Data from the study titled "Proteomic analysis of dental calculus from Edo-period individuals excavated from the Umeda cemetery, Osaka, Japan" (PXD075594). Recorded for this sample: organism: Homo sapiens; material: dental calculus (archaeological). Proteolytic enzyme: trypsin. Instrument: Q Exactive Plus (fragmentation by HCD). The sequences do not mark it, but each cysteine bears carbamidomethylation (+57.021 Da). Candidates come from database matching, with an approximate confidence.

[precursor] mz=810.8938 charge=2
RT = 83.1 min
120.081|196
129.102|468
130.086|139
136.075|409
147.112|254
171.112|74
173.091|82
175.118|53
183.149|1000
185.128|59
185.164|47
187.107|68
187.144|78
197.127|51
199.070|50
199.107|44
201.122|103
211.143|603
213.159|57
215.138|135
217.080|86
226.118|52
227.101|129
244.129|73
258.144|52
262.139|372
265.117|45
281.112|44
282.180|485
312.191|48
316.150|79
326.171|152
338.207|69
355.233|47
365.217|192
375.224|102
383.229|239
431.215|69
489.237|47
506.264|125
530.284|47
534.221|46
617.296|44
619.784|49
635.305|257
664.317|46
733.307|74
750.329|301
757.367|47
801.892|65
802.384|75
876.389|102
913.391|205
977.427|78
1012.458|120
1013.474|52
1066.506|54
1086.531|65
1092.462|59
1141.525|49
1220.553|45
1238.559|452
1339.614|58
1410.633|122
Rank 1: PIATPEVYN[Deamidated]EMLDK
ID confidence: 99%
Could also be: n/a
Elemental formula: C72H113N15O25S; Mass error: -1.4 ppm; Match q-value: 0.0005
Marked peaks: 183.149: a2, 211.143: b2, 282.180: b3, 129.102: y1-H2O, 1238.559: y10, 136.075: Y immonium, 262.139: y2, 750.329: y6, 635.305: y5, 147.112: y1, 383.229: b4, 913.391: y7, 365.217: b4-H2O, 326.171: int PEV, 130.086: y1-NH3, 227.101: int PE, 506.264: y4, 1410.633: y12, 1012.458: y8, 375.224: y3, 173.091: int AT, 802.384: precursor-NH3^2, 171.112: int TP-CO, 733.307: y6-NH3, 244.129: y2-H2O, 801.892: precursor-H2O^2, 185.128: int IA, 1339.614: y11, 619.784: y10^2, 489.237: y4-NH3, 355.233: a4, 1220.553: y10-H2O, 617.296: y5-H2O, 199.107: int TP